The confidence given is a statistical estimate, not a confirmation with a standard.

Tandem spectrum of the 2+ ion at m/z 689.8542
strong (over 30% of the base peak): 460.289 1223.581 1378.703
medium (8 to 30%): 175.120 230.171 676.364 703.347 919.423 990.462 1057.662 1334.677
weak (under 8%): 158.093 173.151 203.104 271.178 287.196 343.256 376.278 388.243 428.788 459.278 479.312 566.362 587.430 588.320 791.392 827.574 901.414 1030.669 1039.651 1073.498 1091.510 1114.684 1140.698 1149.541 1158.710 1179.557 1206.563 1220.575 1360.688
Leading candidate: [+229.1629]-GTAEDTDATIR (almost certain, 99%)
PTMs: a TMT 6/10/11-plex tag on the N-terminus | Elemental formula: C53[13C]4H96N15[15N]O23 | Calculated mass: 1377.6939 Da | Share of listed intensity explained: 68% | Bonds covered: 9 of 10 | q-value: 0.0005 | Protein match: ABC transporter substrate-binding protein (ttg2D, Q0K680) | Protein positions: 128-138 | Organism: Cupriavidus necator
Peak annotations:
- parent, 1378.703
- y4, 460.289
- intact tag, 230.171
- b7, 919.423
- y1, 175.120
- b5, 703.347
- y6, 676.364
- b8, 990.462
- b9, 1091.510
- b1, 287.196
- b4, 588.320
- b3, 459.278
- b2, 388.243
- b9-18, 1073.498
- y1-17, 158.093
- y2-17, 271.178
- y7, 791.392
- b7-18, 901.414

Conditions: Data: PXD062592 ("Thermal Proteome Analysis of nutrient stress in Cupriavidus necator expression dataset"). Species: Cupriavidus necator H16. The sample: strain: H16; material: cells. Protease: trypsin. The mass spectrometer was Q Exactive. These are deconvoluted peaks, so an ion of higher charge, the precursor included, can appear at its 1+ m/z.